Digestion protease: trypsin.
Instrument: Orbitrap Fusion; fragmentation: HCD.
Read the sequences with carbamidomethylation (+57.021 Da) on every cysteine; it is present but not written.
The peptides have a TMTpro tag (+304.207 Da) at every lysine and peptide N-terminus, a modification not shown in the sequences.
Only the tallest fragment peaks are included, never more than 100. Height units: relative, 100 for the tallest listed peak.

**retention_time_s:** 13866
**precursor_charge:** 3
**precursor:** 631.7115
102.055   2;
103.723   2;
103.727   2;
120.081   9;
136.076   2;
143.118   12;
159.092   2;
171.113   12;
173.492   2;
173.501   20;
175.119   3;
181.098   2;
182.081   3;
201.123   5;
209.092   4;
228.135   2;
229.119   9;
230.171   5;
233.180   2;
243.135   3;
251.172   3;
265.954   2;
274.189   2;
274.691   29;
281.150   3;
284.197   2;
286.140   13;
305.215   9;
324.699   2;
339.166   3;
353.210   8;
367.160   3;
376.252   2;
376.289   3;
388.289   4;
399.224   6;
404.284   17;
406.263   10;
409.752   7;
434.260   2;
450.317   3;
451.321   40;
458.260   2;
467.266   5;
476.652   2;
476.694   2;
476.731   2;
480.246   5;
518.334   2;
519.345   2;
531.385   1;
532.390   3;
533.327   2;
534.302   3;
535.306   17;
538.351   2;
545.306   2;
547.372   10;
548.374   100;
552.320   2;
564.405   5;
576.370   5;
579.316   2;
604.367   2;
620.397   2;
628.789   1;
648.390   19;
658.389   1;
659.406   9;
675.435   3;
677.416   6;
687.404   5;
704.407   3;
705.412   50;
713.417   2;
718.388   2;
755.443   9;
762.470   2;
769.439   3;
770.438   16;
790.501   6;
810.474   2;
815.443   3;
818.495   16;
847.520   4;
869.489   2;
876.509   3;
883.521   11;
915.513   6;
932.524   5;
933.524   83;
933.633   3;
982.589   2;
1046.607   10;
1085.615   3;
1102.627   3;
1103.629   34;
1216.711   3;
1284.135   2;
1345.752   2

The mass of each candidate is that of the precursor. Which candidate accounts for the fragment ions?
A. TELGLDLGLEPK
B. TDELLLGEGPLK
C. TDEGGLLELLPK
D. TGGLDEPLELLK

Which one? A, TELGLDLGLEPK.

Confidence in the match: confident, 99%
Peak assignments: immonium E 102.055; int. LG-CO 143.118; int. LG 171.113; int. LD-CO 201.123; int. LD 229.119; int. EL 243.135; y2++ 274.691; int. LGL 284.197; int. GLD 286.140; intact tag 305.215; int. LGLD 399.224; b1 406.263; y1 451.321; b2 535.306; y2 548.374; a3 620.397; b3 648.390; y3-H2O 659.406; y3 677.416; b4-H2O 687.404; b4 705.412; y4 790.501; b5 818.495; y5 847.520; b6-H2O 915.513; b6 933.524; b7 1046.607; b8-H2O 1085.615; b8 1103.629; b9 1216.711; b10 1345.752